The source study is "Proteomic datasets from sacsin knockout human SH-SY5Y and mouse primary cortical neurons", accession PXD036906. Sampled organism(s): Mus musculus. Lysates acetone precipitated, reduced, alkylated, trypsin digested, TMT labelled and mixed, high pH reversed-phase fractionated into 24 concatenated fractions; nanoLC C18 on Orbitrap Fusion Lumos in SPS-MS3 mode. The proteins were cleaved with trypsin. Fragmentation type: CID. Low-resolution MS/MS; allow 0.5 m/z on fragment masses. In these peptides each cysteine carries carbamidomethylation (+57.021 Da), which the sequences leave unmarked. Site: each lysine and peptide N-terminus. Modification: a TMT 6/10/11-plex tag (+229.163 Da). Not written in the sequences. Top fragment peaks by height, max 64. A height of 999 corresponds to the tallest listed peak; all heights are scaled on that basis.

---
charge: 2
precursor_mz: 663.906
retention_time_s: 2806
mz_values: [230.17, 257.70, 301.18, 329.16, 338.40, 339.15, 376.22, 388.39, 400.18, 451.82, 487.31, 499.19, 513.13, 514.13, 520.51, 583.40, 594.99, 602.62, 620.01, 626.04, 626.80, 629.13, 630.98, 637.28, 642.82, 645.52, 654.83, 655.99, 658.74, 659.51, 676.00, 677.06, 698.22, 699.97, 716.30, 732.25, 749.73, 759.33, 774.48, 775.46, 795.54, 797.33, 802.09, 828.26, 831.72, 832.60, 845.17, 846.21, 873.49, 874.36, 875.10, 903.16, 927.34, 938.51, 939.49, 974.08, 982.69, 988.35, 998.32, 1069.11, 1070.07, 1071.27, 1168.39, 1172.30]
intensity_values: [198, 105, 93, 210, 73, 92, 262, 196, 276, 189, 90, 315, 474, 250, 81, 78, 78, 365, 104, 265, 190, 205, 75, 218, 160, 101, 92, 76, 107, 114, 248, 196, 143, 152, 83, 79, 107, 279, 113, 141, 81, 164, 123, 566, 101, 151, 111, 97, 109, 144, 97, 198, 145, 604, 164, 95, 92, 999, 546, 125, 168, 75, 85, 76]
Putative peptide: VAVGAAVGGAGLR
Assignment confidence: 99%
Chemical formula: C55[13C]4H104N17[15N]O16 | Calculated monoisotopic mass: 1325.7982 Da | Cleavages seen: 5 of 12 | From protein: Synaptotagmin-5 (Syt5, Q9R0N5) | Protein positions: 343-355 | Stretches of unproven order: G4-A6, G8-R13
Labelled peaks: a1 = 301.18, b1 = 329.16, b2 = 400.18, b3 = 499.19, y6-NH3 = 513.13, y7 = 629.13, precursor-H2O 2+ = 654.83, b6 = 698.22, b7 = 797.33, y10 = 828.26, y11 = 927.34, y12 = 998.32